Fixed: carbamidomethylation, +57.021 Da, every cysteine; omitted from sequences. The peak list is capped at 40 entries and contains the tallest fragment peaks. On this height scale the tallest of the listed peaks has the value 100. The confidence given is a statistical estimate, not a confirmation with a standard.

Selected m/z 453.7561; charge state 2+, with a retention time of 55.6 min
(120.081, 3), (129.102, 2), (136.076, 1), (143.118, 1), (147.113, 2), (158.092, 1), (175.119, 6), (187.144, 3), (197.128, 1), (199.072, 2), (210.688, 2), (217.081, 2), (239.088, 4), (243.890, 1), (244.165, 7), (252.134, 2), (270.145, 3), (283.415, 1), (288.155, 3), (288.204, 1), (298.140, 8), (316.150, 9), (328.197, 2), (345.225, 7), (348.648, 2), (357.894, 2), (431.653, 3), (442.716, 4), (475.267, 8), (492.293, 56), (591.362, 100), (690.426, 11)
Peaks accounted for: 591.36: y(5); 316.15: b(3); 298.14: b(3)-H2O; 175.12: y(1); 288.16: a(3); 120.08: imm(F); 158.09: y(1)-NH3
Assignment: LSDFGLVR (0.45) / something unlisted (0.55)

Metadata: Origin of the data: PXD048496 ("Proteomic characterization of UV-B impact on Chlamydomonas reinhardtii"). Sample: Chlamydomonas reinhardtii. Cells disrupted with glass beads; membrane-enriched pellet solubilized in SDS/Laemmli, stacked in NuPAGE gel, in-gel trypsin digestion; nanoLC-MS/MS on a C18 column with 120-min gradient, Q Exactive HF, label-free. The sample: material: cells, membrane-enriched pellet; treatment: UV-B; time: 16 h; medium: High Salt Medium. The peptides result from digestion with trypsin. Acquisition was done on Q Exactive HF.